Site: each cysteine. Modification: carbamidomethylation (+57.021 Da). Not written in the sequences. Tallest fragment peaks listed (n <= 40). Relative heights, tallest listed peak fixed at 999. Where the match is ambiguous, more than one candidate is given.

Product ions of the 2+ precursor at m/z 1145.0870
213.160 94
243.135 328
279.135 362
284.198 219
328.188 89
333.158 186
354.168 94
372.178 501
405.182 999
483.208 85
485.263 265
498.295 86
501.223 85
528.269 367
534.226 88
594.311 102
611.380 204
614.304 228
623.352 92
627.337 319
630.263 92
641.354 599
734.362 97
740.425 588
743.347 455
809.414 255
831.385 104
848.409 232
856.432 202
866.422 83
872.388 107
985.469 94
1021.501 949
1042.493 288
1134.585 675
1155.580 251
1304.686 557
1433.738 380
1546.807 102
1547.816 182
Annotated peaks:
623.352 y5
809.414 y7 +GE
1021.501 y9 +PD
1134.585 y10 +L
1304.686 y12 +GI
1433.738 y13 +E
1546.807 y14 +L
243.135 b2 +IE
372.178 b3 +E
485.263 b4 +L
614.304 b5 +E
743.347 b6 +E
856.432 b7 +L
985.469 b8 +E
1042.493 b9 +G
1155.580 b10 +I
354.168 b3-18
284.198 internal-GIL
501.223 internal-EELE
1547.816 y14 isotope
Likeliest peptide: IEELEELEGILPDGENSFKK (99%)
Formula: C101H161N23O37; Theoretical neutral mass: 2288.1424 Da; Matched intensity: 56%; Cleavages seen: 12 of 19; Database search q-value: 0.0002; Organism: Nematostella vectensis; Observed mass: 2288.159 Da

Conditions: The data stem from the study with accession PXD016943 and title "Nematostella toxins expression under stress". Organism of origin: Nematostella vectensis. Sample conditions: material: whole polyps (3 females pooled); strain: North Carolina population; treatment: control (20 °C, normal conditions). The enzyme used for digestion was trypsin. Fragment spectra were generated by HCD and measured on Q Exactive.